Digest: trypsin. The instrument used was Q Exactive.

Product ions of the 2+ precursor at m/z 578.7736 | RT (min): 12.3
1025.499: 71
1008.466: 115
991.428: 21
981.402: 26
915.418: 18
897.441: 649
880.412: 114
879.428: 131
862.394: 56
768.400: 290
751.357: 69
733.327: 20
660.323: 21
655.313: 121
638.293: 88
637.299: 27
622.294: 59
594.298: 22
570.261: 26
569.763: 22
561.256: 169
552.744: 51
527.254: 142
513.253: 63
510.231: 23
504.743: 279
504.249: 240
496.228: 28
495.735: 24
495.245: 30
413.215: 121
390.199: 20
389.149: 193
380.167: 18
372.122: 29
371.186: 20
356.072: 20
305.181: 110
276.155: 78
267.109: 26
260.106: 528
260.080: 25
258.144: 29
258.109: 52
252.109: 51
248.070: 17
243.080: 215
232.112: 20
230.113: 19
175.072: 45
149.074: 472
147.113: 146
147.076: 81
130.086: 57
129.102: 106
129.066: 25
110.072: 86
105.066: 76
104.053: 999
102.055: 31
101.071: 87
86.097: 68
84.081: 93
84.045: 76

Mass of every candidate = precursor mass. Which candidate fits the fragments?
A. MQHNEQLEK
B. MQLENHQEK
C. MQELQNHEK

The answer is C.

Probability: 0.99
Ions assigned: 84.045 is imm E-H2O | 84.081 is imm K-NH3 | 86.097 is imm L/I | 101.071 is imm Q | 102.055 is imm E | 104.053 is imm M | 110.072 is imm H | 129.102 is y_1-H2O | 130.086 is y_1-NH3 | 147.113 is y_1 | 230.113 is internal QE-CO | 232.112 is a_2 | 243.080 is b_2-NH3 | 252.109 is internal NH | 258.109 is internal QE | 258.144 is y_2-H2O | 260.106 is b_2 | 267.109 is internal HE | 276.155 is y_2 | 372.122 is b_3-NH3 | 380.167 is internal QNH | 389.149 is b_3 | 413.215 is y_3 | 504.249 is y_8-H2O^2 | 504.743 is y_8-NH3^2 | 510.231 is y_4-NH3 | 513.253 is y_8^2 | 527.254 is y_4 | 569.763 is precursor-H2O^2 | 570.261 is precursor-NH3^2 | 637.299 is y_5-H2O | 638.293 is y_5-NH3 | 655.313 is y_5 | 768.400 is y_6 | 879.428 is y_7-H2O | 880.412 is y_7-NH3 | 897.441 is y_7 | 1008.466 is y_8-NH3 | 1025.499 is y_8